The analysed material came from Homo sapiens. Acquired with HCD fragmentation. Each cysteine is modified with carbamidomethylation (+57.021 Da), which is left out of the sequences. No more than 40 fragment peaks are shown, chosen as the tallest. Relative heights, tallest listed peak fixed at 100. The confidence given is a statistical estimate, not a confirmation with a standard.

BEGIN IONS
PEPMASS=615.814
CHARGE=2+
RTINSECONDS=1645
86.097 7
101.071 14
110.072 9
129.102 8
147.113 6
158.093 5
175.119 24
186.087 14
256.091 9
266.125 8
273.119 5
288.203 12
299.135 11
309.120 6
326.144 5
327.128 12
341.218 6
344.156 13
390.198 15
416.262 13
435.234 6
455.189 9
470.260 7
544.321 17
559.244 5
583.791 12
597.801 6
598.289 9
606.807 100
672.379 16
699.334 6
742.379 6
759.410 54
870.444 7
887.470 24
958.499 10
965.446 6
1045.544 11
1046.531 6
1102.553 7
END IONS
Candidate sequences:
  QGSAQSQQQIR | 99%
Modified residues: none | Share of listed intensity explained: 77% | Cleavages seen: 10 of 10 | Taxon: Homo sapiens | Measured neutral mass: 1229.613 Da | Order not shown by the fragments: none
Explained peaks:
ion	m/z
Imm-L/I	86.097
a1	101.071
a2	158.093
y1	175.119
b2	186.087
b3-17	256.091
b3	273.119
y2	288.203
b4-18	326.144
b4-17	327.128
b4	344.156
y3	416.262
y7-18^2	435.234
b5-17	455.189
y4	544.321
b6	559.244
prec-18^2	606.807
y5	672.379
y6-17	742.379
y6	759.410
y7-17	870.444
y7	887.470
y8	958.499
y9	1045.544
y10	1102.553